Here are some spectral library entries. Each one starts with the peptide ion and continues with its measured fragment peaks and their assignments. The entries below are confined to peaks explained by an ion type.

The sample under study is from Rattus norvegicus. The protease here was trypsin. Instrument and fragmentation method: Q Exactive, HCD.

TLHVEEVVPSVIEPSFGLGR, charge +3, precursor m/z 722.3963
157.0972	5	internal-PS-28
167.0816	16	internal-PS-18
175.1192	4	y1
185.0922	10	internal-PS
185.1653	4	internal-VI-28
187.1078	3	internal-SV
213.1602	3	internal-VI
215.1391	19	b2
243.1338	24	internal-IE
266.1498	15	internal-VPS-18
284.1610	12	internal-VPS
352.1979	11	b3
367.2023	9	y7^2
402.2467	9	y4
451.2659	5	b4
495.2202	4	internal-HVEE
526.2872	6	internal-PSVIE
549.3138	4	y5
580.3077	5	b5
636.3461	9	y6
709.3510	18	b6
716.3730	3	y7-17
733.3986	100	y7
780.4215	5	a7
790.4086	4	b7-18
808.4202	43	b7
844.4343	4	y8-18
862.4406	32	y8
879.4891	4	a8
882.4615	8	b16^2
889.4789	5	b8-18
907.4874	54	b8
975.5251	34	y9
1073.5669	11	b10-18
1091.5667	5	b10
1161.6222	5	y11
1172.6353	7	b11-18
1190.6382	4	b11
1258.6741	12	y12
Probability: 90%

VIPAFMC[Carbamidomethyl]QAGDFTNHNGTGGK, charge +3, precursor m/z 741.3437
141.1021	58	internal-PA-28
147.1128	20	y1
169.0972	90	internal-PA
185.1651	100	a2
186.1245	8	y2-18
204.1345	8	y2
213.1598	29	b2
261.1553	26	y3
289.0964	18	internal-C[Carbamidomethyl]Q
316.1659	74	internal-PAF
362.2032	10	y4
419.2200	25	y5
447.2043	14	internal-PAFM
516.7463	14	y10^2
533.2654	29	y6
602.7714	9	y12^2
607.2333	9	internal-PAFMC[Carbamidomethyl]
670.3289	21	y7
670.6252	29	y19^3
693.8048	11	y14-17^2
735.2949	10	internal-PAFMC[Carbamidomethyl]Q
773.8201	10	y15-17^2
782.3335	31	y15^2
784.3688	22	y8
847.8537	20	y16^2
885.4139	20	y9
921.3885	28	y17^2
1032.4861	22	y10
1147.5044	11	y11
1204.5331	43	y12
1258.5382	9	y13-17
1275.5731	36	y13
1386.6025	10	y14-17
1563.6505	10	y15
Probability: 99%

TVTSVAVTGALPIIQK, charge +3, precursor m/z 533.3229
147.1117	19	y1
173.1286	100	a2
183.1493	29	internal-LP-28
201.1238	46	b2
211.1438	18	internal-LP
230.1157	19	internal-TGA
242.1492	11	internal-IQ
257.1609	19	y2-18
258.1459	18	y2-17
275.1718	15	y2
324.2274	10	internal-LPI
359.1902	19	internal-TSVA
388.2553	21	y3
541.2988	14	b6-18
559.3095	11	b6
598.3908	84	y5
839.5334	18	y8
940.5830	19	y9
Probability: 99%

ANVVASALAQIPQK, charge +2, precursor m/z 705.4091
147.1128	2	y1
158.0921	4	a2
169.0604	13	b2-17
171.1124	5	internal-VA
171.1498	4	internal-VV-28
186.0874	100	b2
186.1247	2	internal-NV-28
198.1246	3	internal-PQ-28
199.1443	2	internal-VV
200.1032	3	internal-AQ
214.1181	4	internal-NV
226.1182	22	internal-PQ
257.1608	11	a3
258.1444	3	y2-17
267.1458	2	b3-18
275.1708	5	y2
285.1555	73	b3
313.1873	9	internal-NVV
339.2047	9	internal-QIP
354.2145	5	y3-18
367.1973	4	b4-17
372.2237	93	y3
384.2238	15	b4
410.2384	5	internal-AQIP
438.2299	3	b5-17
455.2639	5	b5
485.3080	12	y4
524.2819	9	b6-18
525.2661	2	b6-17
542.2928	7	b6
595.3220	3	b7-18
613.3592	9	y5
684.4057	19	y6
726.4159	4	b8
797.4811	14	y7
868.5192	9	y8
955.5535	22	y9
1008.5651	3	y10-18
1026.5886	35	y10
1125.6659	15	y11
Probability: 99%

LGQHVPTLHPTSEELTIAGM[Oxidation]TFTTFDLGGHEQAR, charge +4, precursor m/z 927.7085
175.1193	28	y1
237.1342	19	internal-HV
246.1557	12	y2
374.2131	22	y3
408.2338	20	a4
436.2306	28	b4
449.2478	11	internal-PTLH
503.2556	21	y4
507.3040	32	a5
535.2994	95	b5
640.3183	13	y5
697.3386	26	y6
739.8572	11	y13^2
754.3553	100	y7
763.8859	16	b14^2
820.4246	19	b15^2
846.4780	22	b8
860.4255	12	b24^3
861.9455	42	b16-18^2
867.4423	63	y8
870.9480	32	b16^2
883.3999	11	y16-18^2
892.4048	22	y16^2
982.4692	66	y9
983.5403	55	b9
992.4820	18	y27^3
1091.5332	14	y20^2
1129.5428	56	y10
1211.5507	23	y22-18^2
1230.5800	69	y11
1314.6090	21	y24^2
1331.6245	75	y12
1478.7007	32	y13
1579.7329	20	y14
Probability: 99%